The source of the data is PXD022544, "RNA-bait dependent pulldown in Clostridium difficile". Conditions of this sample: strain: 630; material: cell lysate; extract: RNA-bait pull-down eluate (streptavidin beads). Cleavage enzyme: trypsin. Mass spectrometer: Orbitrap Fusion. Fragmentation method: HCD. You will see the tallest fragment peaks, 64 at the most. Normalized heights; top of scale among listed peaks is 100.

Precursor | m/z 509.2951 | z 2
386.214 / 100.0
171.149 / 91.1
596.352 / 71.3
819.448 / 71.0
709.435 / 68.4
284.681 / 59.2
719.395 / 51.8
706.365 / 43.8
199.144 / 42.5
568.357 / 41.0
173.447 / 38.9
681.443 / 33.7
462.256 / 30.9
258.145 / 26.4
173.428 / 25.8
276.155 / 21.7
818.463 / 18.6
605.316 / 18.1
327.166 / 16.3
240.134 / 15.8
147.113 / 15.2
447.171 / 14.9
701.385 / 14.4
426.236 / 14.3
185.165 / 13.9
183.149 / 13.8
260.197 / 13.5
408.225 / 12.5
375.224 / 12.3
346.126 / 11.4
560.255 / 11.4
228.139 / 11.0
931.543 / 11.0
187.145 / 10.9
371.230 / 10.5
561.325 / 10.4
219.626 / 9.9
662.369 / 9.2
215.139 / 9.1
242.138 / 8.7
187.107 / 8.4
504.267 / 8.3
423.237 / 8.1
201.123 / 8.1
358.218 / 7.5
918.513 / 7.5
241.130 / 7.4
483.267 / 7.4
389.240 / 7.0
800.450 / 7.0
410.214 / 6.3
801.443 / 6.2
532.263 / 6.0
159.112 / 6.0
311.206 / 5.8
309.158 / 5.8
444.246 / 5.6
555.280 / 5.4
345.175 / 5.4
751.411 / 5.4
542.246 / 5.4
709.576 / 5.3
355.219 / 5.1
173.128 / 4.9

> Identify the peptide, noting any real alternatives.
VVITTDELK (prob. 99%)

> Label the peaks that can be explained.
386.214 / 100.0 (unassigned)
171.149 / 91.1 (a2)
596.352 / 71.3 (unassigned)
819.448 / 71.0 (y7)
709.435 / 68.4 (unassigned)
284.681 / 59.2 (unassigned)
719.395 / 51.8 (unassigned)
706.365 / 43.8 (y6)
199.144 / 42.5 (b2)
568.357 / 41.0 (unassigned)
173.447 / 38.9 (unassigned)
681.443 / 33.7 (unassigned)
462.256 / 30.9 (unassigned)
258.145 / 26.4 (unassigned)
173.428 / 25.8 (unassigned)
276.155 / 21.7 (unassigned)
818.463 / 18.6 (unassigned)
605.316 / 18.1 (y5)
327.166 / 16.3 (unassigned)
240.134 / 15.8 (unassigned)
147.113 / 15.2 (y1)
447.171 / 14.9 (internal-TTDE)
701.385 / 14.4 (unassigned)
426.236 / 14.3 (unassigned)
185.165 / 13.9 (unassigned)
183.149 / 13.8 (unassigned)
260.197 / 13.5 (y2)
408.225 / 12.5 (unassigned)
375.224 / 12.3 (unassigned)
346.126 / 11.4 (internal-TDE)
560.255 / 11.4 (unassigned)
228.139 / 11.0 (unassigned)
931.543 / 11.0 (unassigned)
187.145 / 10.9 (unassigned)
371.230 / 10.5 (y3-H2O)
561.325 / 10.4 (unassigned)
219.626 / 9.9 (unassigned)
662.369 / 9.2 (unassigned)
215.139 / 9.1 (unassigned)
242.138 / 8.7 (unassigned)
187.107 / 8.4 (unassigned)
504.267 / 8.3 (y4)
423.237 / 8.1 (unassigned)
201.123 / 8.1 (unassigned)
358.218 / 7.5 (unassigned)
918.513 / 7.5 (y8)
241.130 / 7.4 (unassigned)
483.267 / 7.4 (unassigned)
389.240 / 7.0 (y3)
800.450 / 7.0 (unassigned)
410.214 / 6.3 (unassigned)
801.443 / 6.2 (y7-H2O)
532.263 / 6.0 (unassigned)
159.112 / 6.0 (unassigned)
311.206 / 5.8 (unassigned)
309.158 / 5.8 (unassigned)
444.246 / 5.6 (unassigned)
555.280 / 5.4 (unassigned)
345.175 / 5.4 (y6-NH3²⁺)
751.411 / 5.4 (unassigned)
542.246 / 5.4 (unassigned)
709.576 / 5.3 (unassigned)
355.219 / 5.1 (unassigned)
173.128 / 4.9 (unassigned)
Probably co-isolated: TRQPILVGTVSVEK, 3+, precursor 509.64. Ions: y2 276.16, y3 375.22, b3 386.21, y4 462.26, b4 483.27, y5 561.33, b5 596.35, y6 662.37, b6 709.44, y7 719.40, y8 818.46, y9 931.54